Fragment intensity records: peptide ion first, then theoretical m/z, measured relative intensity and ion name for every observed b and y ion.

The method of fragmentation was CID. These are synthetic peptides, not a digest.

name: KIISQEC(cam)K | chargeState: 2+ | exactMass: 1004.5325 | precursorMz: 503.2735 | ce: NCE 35
peak_mz | height | Ion
147.113 | 211 | y1
242.186 | 632 | b2
307.143 | 3474 | y2
355.270 | 1158 | b3
382.684 | 105 | y6(2+)
430.221 | 316 | b7(2+)
436.186 | 632 | y3
439.226 | 632 | y7(2+)
442.302 | 421 | b4
564.245 | 737 | y4
570.361 | 421 | b5
651.277 | 4106 | y5
699.404 | 3156 | b6
764.361 | 9999 | y6
859.434 | 947 | b7
877.445 | 7260 | y7
$$$$

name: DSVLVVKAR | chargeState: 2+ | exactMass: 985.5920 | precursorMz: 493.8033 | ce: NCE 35
peak_mz | height | Ion
175.119 | 800 | y1
203.066 | 500 | b2
237.163 | 100 | y4(2+)
246.156 | 1200 | y2
286.698 | 600 | y5(2+)
302.135 | 3200 | b3
343.240 | 4399 | y6(2+)
371.229 | 200 | b7(2+)
374.251 | 3000 | y3
392.774 | 3100 | y7(2+)
415.219 | 2800 | b4
436.290 | 3100 | y8(2+)
473.319 | 9799 | y4
514.287 | 1300 | b5
572.388 | 9999 | y5
613.356 | 500 | b6
685.472 | 6401 | y6
741.451 | 100 | b7
784.540 | 600 | y7
812.488 | 300 | b8
$$$$

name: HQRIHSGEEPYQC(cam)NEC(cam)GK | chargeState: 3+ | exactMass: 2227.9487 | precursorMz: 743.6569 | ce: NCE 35
peak_mz | height | Ion
266.125 | 500 | b2
336.688 | 900 | b5(2+)
364.165 | 1300 | y3
380.204 | 700 | b6(2+)
408.715 | 600 | b7(2+)
422.226 | 600 | b3
448.173 | 200 | y7(2+)
473.236 | 2800 | b8(2+)
493.208 | 400 | y4
529.705 | 500 | y8(2+)
535.310 | 900 | b4
537.757 | 9999 | b9(2+)
578.232 | 4699 | y9(2+)
586.284 | 1500 | b10(2+)
607.250 | 1000 | y5
642.753 | 100 | y10(2+)
667.815 | 2400 | b11(2+)
672.369 | 2199 | b5
707.274 | 700 | y11(2+)
731.845 | 6298 | b12(2+)
735.785 | 300 | y12(2+)
759.401 | 200 | b6
767.281 | 2800 | y6
779.301 | 200 | y13(2+)
811.860 | 700 | b13(2+)
816.422 | 200 | b7
847.830 | 800 | y14(2+)
868.882 | 1000 | b14(2+)
895.340 | 2199 | y7
904.372 | 400 | y15(2+)
933.403 | 2900 | b15(2+)
945.465 | 1400 | b8
982.423 | 2300 | y16(2+)
1013.418 | 1400 | b16(2+)
1041.929 | 1400 | b17(2+)
1046.452 | 2600 | y17(2+)
1058.403 | 1600 | y8
1074.508 | 4599 | b9
1155.456 | 7402 | y9
1284.498 | 700 | y10
1334.624 | 100 | b11
1413.541 | 100 | y11
1470.562 | 300 | y12
1557.594 | 500 | y13
$$$$

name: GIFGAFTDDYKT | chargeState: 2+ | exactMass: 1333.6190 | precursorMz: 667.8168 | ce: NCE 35
peak_mz | height | Ion
318.181 | 400 | b3
375.203 | 400 | b4
446.240 | 1899 | b5
480.719 | 200 | y8(2+)
509.230 | 100 | y9(2+)
582.764 | 9999 | y10(2+)
593.308 | 2500 | b6
608.288 | 200 | b11(2+)
639.306 | 1300 | y11(2+)
641.278 | 2500 | y5
694.356 | 900 | b7
742.325 | 3401 | y6
889.394 | 4499 | y7
960.431 | 1200 | y8
1017.452 | 2700 | y9
1087.473 | 200 | b10
1164.521 | 1200 | y10
$$$$

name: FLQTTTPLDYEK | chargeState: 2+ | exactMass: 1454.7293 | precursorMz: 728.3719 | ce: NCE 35
peak_mz | height | Ion
261.160 | 900 | b2
276.155 | 400 | y2
382.695 | 200 | y6(2+)
389.218 | 1899 | b3
433.219 | 200 | y7(2+)
439.219 | 1600 | y3
483.743 | 300 | y8(2+)
490.266 | 1300 | b4
534.266 | 300 | y9(2+)
554.246 | 1000 | y4
591.314 | 2800 | b5
598.296 | 3000 | y10(2+)
654.838 | 900 | y11(2+)
667.330 | 1300 | y5
692.361 | 2500 | b6
764.383 | 9901 | y6
789.414 | 500 | b7
865.430 | 9999 | y7
902.498 | 800 | b8
966.478 | 4099 | y8
1017.525 | 600 | b9
1067.526 | 6000 | y9
1180.589 | 800 | b10
1195.584 | 1899 | y10
1309.631 | 700 | b11
$$$$